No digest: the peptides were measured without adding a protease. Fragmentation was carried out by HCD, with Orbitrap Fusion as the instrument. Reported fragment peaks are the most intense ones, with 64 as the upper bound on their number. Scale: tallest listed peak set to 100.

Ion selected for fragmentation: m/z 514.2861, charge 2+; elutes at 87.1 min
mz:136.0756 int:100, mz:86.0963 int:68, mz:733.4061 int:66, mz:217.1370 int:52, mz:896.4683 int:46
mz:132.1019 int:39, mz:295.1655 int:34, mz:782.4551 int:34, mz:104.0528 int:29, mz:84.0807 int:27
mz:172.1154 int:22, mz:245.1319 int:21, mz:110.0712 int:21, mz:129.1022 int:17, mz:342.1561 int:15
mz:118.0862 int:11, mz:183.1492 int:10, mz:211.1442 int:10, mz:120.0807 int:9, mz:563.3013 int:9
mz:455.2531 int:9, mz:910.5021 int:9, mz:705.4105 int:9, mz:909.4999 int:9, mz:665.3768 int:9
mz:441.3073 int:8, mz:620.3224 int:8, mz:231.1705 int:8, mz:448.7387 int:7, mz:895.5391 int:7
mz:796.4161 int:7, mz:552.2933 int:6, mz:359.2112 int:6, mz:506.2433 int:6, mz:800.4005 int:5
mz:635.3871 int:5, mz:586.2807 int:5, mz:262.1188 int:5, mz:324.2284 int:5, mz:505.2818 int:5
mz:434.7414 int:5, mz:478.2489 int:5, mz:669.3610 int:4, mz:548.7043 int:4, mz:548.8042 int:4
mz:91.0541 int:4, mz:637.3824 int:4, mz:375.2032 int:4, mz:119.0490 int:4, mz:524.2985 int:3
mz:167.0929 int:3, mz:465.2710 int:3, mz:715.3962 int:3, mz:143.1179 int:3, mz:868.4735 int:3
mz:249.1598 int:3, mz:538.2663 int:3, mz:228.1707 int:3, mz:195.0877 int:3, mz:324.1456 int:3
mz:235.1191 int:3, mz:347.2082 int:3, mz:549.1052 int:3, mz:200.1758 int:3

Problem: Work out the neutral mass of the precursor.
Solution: First m/z − 1.00728, then × 2: 1026.558 Da.

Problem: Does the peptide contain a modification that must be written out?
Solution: None.

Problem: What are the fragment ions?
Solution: {"y1 +L": 132.1019, "y2 +Y": 295.1655, "y4 +GL": 465.2710, "y6 +GF": 669.3610, "y7 +M": 800.4005, "b2 +KV": 228.1707, "b3 +M": 359.2112, "b5 +GF": 563.3013, "b6 +G": 620.3224, "b7 +L": 733.4061, "b8 +Y": 896.4683, "b8++": 448.7387, "b2-NH3": 211.1442, "b7-H2O": 715.3962, "a2": 200.1758, "a7": 705.4105, "a8": 868.4735, "precursor-H2O++": 505.2818, "int GFG": 262.1188, "int GFGL": 375.2032, "Imm-K-NH3": 84.0807, "Imm-L/I": 86.0963, "Imm-M": 104.0528, "Imm-F": 120.0807, "Imm-Y": 136.0756}

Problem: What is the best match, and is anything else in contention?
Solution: KVMGFGLYL (prob. 0.99)
Likely interfering peptide: MLFGHPLLV/2 at m/z 513.79, with y1 118.0862, y2 231.1705, b2 245.1319, y4 441.3073, b5 586.2807, y6 635.3871, y7 782.4551, b7 796.4161, y8 895.5391, b8 909.4999